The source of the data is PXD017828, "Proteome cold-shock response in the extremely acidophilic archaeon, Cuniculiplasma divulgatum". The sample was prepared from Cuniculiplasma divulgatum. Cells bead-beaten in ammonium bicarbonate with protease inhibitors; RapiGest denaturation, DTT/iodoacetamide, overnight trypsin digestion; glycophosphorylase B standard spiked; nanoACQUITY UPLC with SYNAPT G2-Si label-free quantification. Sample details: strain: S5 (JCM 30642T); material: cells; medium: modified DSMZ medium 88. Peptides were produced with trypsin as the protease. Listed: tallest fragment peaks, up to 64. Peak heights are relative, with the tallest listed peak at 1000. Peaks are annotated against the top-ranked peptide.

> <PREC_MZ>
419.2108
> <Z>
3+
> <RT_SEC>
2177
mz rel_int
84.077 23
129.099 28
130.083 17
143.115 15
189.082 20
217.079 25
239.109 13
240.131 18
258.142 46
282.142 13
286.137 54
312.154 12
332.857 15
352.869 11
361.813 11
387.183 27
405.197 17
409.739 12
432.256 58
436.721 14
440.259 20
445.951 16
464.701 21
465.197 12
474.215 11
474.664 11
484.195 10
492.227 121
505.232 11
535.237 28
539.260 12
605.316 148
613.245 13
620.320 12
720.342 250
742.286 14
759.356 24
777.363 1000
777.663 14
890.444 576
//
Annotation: 432.256: y4; 539.260: b6; 620.320: y6
Ranking: {"VGHTSGPGMGISR": "high, 90%"}
Modifications: none | Elemental formula: C51H86N18O17S | Theoretical neutral mass: 1254.6139 Da | Error: -2.7 ppm | Matched intensity: 3% | Bond coverage: 3 of 12 | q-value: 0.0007 | Observed mass: 1254.611 Da